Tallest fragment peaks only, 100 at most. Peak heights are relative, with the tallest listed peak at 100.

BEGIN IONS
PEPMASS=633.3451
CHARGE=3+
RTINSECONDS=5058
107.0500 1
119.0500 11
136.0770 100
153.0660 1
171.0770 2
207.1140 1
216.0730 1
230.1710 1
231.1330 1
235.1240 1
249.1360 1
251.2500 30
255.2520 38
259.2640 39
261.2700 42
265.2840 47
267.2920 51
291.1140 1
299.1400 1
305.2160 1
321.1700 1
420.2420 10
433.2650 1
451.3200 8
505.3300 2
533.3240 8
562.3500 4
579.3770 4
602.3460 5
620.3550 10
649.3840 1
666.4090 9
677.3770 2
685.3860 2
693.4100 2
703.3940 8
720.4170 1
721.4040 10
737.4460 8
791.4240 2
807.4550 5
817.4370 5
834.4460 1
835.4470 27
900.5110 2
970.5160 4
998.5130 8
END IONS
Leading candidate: [TMTpro]-DISTNYYASQK[TMTpro], 99%
Monoisotopic mass: 1897.0078 Da; Precursor error: +3.0 ppm; Share of listed intensity explained: 46%; Bonds covered: 10 of 10; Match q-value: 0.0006; Protein's organism: Cricetulus griseus; Observed mass: 1897.013 Da; Stretches of unproven order: none
Peak labels: 136.0770 [imm. Y] | 305.2160 [whole tag] | 420.2420 [b1] | 451.3200 [y1] | 505.3300 [a2] | 533.3240 [b2] | 562.3500 [y2-NH3] | 579.3770 [y2] | 602.3460 [b3-H2O] | 620.3550 [b3] | 649.3840 [y3-NH3] | 666.4090 [y3] | 693.4100 [a4] | 703.3940 [b4-H2O] | 720.4170 [y4-NH3] | 721.4040 [b4] | 737.4460 [y4] | 807.4550 [a5] | 817.4370 [b5-H2O] | 835.4470 [b5] | 900.5110 [y5] | 970.5160 [a6] | 998.5130 [b6]

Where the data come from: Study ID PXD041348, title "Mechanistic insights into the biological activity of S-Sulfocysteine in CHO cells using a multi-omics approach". Taxonomy: Cricetulus griseus. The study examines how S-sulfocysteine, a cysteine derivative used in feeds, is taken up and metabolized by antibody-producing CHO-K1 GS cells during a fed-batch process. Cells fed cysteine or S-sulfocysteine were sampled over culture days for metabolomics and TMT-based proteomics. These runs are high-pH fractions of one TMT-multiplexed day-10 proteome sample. Conditions of this sample: run type: fraction series; strain: CHO-K1 GS; material: cells; extract: tryptic peptides, high pH reversed-phase fraction; fraction: fraction 2. The digest was prepared with trypsin. The measurements were made on timsTOF Pro.